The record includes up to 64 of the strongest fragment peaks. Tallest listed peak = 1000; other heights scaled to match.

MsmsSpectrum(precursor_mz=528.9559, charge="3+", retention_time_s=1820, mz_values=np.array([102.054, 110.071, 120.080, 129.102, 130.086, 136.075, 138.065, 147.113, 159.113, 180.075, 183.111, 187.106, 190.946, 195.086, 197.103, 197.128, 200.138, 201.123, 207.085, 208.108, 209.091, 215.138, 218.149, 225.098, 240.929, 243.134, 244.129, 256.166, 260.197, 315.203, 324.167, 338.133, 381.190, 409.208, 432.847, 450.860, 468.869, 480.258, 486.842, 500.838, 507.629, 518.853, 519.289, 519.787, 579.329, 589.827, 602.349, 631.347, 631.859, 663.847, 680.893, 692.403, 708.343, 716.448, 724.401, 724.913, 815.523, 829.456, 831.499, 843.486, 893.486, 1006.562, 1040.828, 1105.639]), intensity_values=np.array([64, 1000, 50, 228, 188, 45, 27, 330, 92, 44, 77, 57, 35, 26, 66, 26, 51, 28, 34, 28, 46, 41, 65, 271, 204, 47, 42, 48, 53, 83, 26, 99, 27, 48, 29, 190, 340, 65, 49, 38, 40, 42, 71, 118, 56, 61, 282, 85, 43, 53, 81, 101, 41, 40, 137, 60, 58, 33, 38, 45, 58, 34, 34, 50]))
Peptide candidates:
1) HSVGVVIGRSGEM(+15.99)IK: firm
Formula: C67H117N21O21S; Error: +0.3 ppm; Matched intensity: 53%
Ion assignments: 102.054 = Imm-E; 110.071 = Imm-H; 129.102 = y1-H2O+; 130.086 = y1-NH3+; 147.113 = y1+; 159.113 = int SV-CO; 187.106 = int SV; 197.103 = a2+; 207.085 = b2-H2O+; 225.098 = b2+; 244.129 = int SVG; 256.166 = int VGV; 260.197 = y2+; 324.167 = b3+; 381.190 = b4+; 480.258 = b5+; 579.329 = b6+; 589.827 = b12++; 631.347 = y12++; 680.893 = y13++; 692.403 = b7+; 724.401 = y14++; 829.456 = y8-CH4SO+

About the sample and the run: The sample derives from Homo sapiens. The sample was digested using trypsin. Precursor fragmentation: HCD.